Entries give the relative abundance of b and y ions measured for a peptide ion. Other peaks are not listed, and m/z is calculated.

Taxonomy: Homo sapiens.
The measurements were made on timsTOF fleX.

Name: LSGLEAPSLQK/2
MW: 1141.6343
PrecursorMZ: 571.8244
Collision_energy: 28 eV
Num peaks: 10
258.145 46 b3
571.309 59 b6
572.340 59 y5
643.377 35 y6
668.361 18 b7
755.393 45 b8
772.420 100 y7
885.504 29 y8
942.525 23 y9
1029.557 41 y10

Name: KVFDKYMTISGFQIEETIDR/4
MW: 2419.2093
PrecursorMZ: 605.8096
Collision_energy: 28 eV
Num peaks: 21
317.164 14 y5²⁺
375.239 30 b3
403.230 40 y3
438.227 52 y7²⁺
490.266 36 b4
504.278 47 y4
607.318 20 b10²⁺
633.320 43 y5
635.829 82 b11²⁺
709.363 44 b12²⁺
762.363 100 y6
773.392 6 b13²⁺
781.424 28 b6
829.934 49 b14²⁺
875.447 30 y7
894.455 14 b15²⁺
912.465 26 b7
1013.512 32 b8
1126.597 6 b9
1294.627 15 y11
1639.800 6 y14

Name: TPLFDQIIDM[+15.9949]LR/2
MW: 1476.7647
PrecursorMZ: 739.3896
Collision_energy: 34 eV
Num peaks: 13
288.203 95 y2
435.238 77 y3
459.260 100 b4
550.265 89 y4
574.287 50 b5
663.349 50 y5
702.346 48 b6
776.433 89 y6
815.430 54 b7
904.492 77 y7
1019.519 32 y8
1166.587 72 y9
1279.672 71 y10

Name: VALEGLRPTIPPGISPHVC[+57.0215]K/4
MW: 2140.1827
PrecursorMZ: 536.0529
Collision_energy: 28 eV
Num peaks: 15
418.753 69 b8²⁺
497.761 41 y9²⁺
543.271 15 y4
546.287 100 y10²⁺
640.324 15 y5
727.356 45 y6
739.446 44 b7
836.472 16 y15²⁺
836.499 58 b8
840.440 33 y7
897.461 24 y8
929.504 40 y17²⁺
994.514 76 y9
1050.631 19 b10
1091.567 45 y10

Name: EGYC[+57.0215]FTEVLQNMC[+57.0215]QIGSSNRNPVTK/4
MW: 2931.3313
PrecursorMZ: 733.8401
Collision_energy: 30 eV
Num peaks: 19
444.282 38 y4
530.281 58 y10²⁺
558.325 20 y5
650.852 33 y12²⁺
657.234 38 b5
714.426 42 y6
730.867 40 y13²⁺
758.281 38 b6
796.388 65 y14²⁺
853.409 49 y15²⁺
887.324 20 b7
917.438 100 y16²⁺
973.980 42 y17²⁺
986.392 32 b8
1002.533 8 y9
1023.515 22 y18²⁺
1059.554 14 y10
1099.476 30 b9
1172.638 31 y11